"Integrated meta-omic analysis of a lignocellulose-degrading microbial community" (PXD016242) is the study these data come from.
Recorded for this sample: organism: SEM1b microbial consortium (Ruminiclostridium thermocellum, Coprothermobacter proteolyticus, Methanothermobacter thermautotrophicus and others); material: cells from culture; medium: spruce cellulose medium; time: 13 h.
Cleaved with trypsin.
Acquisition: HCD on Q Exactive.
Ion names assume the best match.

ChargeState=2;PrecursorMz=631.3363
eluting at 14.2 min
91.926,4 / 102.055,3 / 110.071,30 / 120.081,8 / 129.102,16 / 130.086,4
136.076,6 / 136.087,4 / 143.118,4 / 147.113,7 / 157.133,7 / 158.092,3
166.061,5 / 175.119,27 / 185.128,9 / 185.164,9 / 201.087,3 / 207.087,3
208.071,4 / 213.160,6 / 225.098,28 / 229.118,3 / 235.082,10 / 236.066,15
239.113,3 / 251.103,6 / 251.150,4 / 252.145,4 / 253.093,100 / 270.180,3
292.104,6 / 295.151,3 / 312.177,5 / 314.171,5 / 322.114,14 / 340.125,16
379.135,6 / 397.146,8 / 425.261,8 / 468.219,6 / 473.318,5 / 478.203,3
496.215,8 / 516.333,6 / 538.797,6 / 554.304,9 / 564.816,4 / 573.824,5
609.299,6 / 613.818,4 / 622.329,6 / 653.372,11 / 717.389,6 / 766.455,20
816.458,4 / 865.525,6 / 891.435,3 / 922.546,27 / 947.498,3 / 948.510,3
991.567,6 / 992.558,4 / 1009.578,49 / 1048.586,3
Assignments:
175.12: y1
312.18: y2
425.26: y3
554.30: y4
653.37: y5
766.46: y6
865.53: y7
922.55: y8
1009.58: y9
573.82: y10^2+
253.09: b2
340.13: b3
397.15: b4
496.22: b5
609.30: b6
158.09: y1-NH3
295.15: y2-NH3
991.57: y9-H2O
992.56: y9-NH3
564.82: y10-H2O^2+
235.08: b2-H2O
322.11: b3-H2O
379.14: b4-H2O
478.20: b5-H2O
225.10: a2
468.22: a5
622.33: prec-H2O^2+
185.16: internal VL-CO
213.16: internal VL
229.12: internal VE
251.15: internal LH
270.18: internal GVL
102.06: E immonium
110.07: H immonium
Call: DHSGVLVELHR (prob. 0.99)
Formula: C54H88N18O17
Calculated monoisotopic mass: 1260.6575 Da
Matched intensity: 73%
Cleavages seen: 10 of 10
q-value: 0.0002
From protein: Coenzyme F420H(2) oxidase (fpaA, O27404)
Order not shown by the fragments: none